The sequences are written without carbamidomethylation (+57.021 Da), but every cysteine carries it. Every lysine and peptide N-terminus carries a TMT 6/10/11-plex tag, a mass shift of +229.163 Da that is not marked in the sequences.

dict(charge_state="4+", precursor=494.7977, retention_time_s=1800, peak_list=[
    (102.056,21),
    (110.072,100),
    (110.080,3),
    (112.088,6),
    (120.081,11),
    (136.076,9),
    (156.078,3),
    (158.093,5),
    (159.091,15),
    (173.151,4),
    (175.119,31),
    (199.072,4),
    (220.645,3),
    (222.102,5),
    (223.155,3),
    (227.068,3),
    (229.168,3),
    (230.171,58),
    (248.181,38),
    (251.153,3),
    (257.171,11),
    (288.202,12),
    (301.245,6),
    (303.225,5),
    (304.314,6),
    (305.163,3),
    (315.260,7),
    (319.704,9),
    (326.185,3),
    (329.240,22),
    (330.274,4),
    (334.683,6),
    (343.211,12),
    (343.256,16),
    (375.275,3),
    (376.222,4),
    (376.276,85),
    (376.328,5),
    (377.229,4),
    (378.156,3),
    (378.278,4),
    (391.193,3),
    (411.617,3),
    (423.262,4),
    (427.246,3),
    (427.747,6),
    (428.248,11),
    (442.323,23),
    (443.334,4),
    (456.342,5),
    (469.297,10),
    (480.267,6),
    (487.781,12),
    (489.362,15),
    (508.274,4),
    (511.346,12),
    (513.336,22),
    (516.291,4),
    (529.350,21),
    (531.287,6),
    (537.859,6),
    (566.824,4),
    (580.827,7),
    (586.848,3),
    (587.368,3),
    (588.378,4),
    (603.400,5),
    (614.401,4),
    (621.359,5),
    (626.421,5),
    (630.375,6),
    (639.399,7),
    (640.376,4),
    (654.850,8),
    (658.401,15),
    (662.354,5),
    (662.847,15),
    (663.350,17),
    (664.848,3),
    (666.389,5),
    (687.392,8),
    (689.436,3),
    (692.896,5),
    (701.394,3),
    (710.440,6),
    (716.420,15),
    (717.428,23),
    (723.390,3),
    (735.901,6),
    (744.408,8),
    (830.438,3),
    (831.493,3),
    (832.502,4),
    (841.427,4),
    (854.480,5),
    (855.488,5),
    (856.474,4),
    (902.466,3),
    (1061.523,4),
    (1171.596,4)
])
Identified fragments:
376.276	y1
489.362	y2
603.400	y3
537.859	y5^2
329.240	b1
442.323	b2
529.350	b3
658.401	b4
902.466	b6
630.375	b7^2
687.392	b8^2
744.408	b9^2
586.848	y6-NH3^2
511.346	b3-H2O
640.376	b4-H2O
621.359	b7-H2O^2
735.901	b9-NH3^2
301.245	a1
102.056	imm E
230.171	cleaved tag
Rank 1: VLSEEDKNNIK
Match confidence: 0.99
Other possibilities: none
PTMs: only the fixed ones; Formula: C78[13C]12H153N18[15N]3O27; Monoisotopic mass: 1975.1558 Da; Mass error: +3.0 ppm; Share of listed intensity explained: 34%; Bonds covered: 9 of 10; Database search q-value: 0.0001; Source protein: Alpha globin (Hba-a3, A0A9K3Y8D0); Organism: Rattus norvegicus; Neutral mass: 1975.162 Da; Order not fixed by the main ion series: E5-D6

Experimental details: Species of origin: Rattus norvegicus. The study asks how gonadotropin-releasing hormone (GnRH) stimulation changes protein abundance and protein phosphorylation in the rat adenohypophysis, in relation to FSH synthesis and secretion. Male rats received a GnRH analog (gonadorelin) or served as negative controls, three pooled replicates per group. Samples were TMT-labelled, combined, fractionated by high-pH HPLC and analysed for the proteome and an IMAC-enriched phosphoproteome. Sample details: material: adenohypophysis; multiplexed conditions: negative control and GnRH (gonadorelin) treated. Digestion of the proteins employed trypsin. Fragmentation by HCD; spectra measured on Q Exactive HF.